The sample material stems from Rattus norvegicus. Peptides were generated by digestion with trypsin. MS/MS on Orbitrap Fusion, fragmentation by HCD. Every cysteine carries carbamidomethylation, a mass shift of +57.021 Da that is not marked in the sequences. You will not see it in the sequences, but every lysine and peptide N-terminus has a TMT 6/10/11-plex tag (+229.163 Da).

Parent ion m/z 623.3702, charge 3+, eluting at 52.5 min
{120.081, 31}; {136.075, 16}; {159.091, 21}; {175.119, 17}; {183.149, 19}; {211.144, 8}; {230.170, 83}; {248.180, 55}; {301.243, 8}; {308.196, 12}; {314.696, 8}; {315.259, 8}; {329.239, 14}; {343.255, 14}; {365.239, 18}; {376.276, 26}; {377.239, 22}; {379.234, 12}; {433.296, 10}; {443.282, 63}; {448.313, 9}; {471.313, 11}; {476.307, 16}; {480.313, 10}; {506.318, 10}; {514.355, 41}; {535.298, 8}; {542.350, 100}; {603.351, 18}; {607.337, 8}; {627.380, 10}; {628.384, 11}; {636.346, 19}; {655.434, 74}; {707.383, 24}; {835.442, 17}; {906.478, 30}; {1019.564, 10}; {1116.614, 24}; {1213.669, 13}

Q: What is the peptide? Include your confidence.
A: VNVIPPLAQATVNFR
Confidence: 99%
Alternative assignments: nothing close

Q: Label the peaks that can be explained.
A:
imm F: 120.081
y1: 175.119
internal IP-28: 183.149
internal IP: 211.144
cleaved tag: 230.170
a1: 301.243
internal IPP: 308.196
b1: 329.239
internal PPLA: 379.234
b2: 443.282
a3: 514.355
y4: 535.298
b3: 542.350
y11^2: 607.337
y5: 636.346
b4: 655.434
y6: 707.383
y7: 835.442
y8: 906.478
y9: 1019.564
y10: 1116.614
y11: 1213.669

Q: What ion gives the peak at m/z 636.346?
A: m/z 636.346 = y5; the last 5 residues (TVNFR), charge 1+.

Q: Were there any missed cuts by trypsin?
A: No missed sites.